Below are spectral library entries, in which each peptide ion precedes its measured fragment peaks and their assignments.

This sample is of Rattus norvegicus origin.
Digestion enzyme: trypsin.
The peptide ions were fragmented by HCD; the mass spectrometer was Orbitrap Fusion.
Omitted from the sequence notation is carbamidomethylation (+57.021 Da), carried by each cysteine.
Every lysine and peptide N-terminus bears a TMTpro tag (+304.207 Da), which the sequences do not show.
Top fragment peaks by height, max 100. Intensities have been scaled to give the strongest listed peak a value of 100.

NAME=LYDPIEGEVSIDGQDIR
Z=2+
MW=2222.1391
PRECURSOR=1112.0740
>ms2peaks
288.203 (100) <y2>
696.388 (83) <b3>
588.309 (83) <y5>
1527.763 (52) <y14>
418.298 (49) <b1>
390.303 (22) <a1>
175.119 (22) <y1>
305.214 (20) <whole tag>
581.361 (15) <b2>
1188.583 (15) <y11>
230.170 (11)
173.498 (9)
1002.520 (9) <y9>
553.366 (6) <a2>
903.452 (6) <y8>
1035.567 (6) <b6>
906.524 (6) <b5>
271.176 (5) <y2-NH3>
233.180 (5)
1317.627 (5) <y12>
301.114 (5) <int. DGQ>
386.203 (4) <y3-NH3>
173.503 (4)
1509.752 (4) <y14-H2O>
1805.854 (4) <y16>
533.325 (4)
703.336 (3) <y6>
340.187 (3) <int. PIE>
201.123 (3) <int. SI>
625.318 (3) <int. PIEGEV>
403.229 (3) <y3>
878.530 (3) <a5>
695.387 (3)
526.250 (3) <int. PIEGE>
604.362 (3)
793.440 (3) <b4>
183.149 (3) <int. PI-CO>
417.295 (3)
304.230 (3)
298.187 (3)
717.446 (3)
158.092 (3) <y1-NH3>
1221.631 (2) <b8>
816.419 (2) <y7>
138.055 (2)
1320.698 (2) <b9>
248.194 (2)
571.284 (2) <y5-NH3>
1103.070 (2) <precursor-H2O^2+>
211.144 (2) <int. PI>
316.113 (2) <int. EGE>
451.319 (2)
1240.565 (2)
1430.711 (2) <y13>
845.504 (2)
368.192 (2)
641.277 (2)
156.113 (2)
416.141 (2) <int. DGQD>
624.405 (2)
694.341 (2)
1635.846 (2) <b12>
1642.793 (2) <y15>
232.177 (1)
598.386 (1)
397.224 (1)
415.218 (1) <int. VSID>
807.425 (1)
373.171 (1) <int. GEVS>
1131.563 (1) <y10>
940.461 (1)
1389.721 (1) <b10-H2O>
414.199 (1) <int. IDGQ>
1407.736 (1) <b10>
796.653 (1)
204.087 (1)
501.230 (1)
173.149 (1)
179.170 (1)
1273.166 (1)
283.103 (1)
369.176 (1)
782.023 (1)
508.341 (1)
229.118 (1) <int. EV>
1918.940 (1)
186.087 (1) <int. GQ>
749.451 (1)
1007.572 (1) <a6>
529.226 (1)
379.159 (1)
548.372 (1)
553.274 (1)
253.165 (1)
438.199 (1)
Certainty: 99%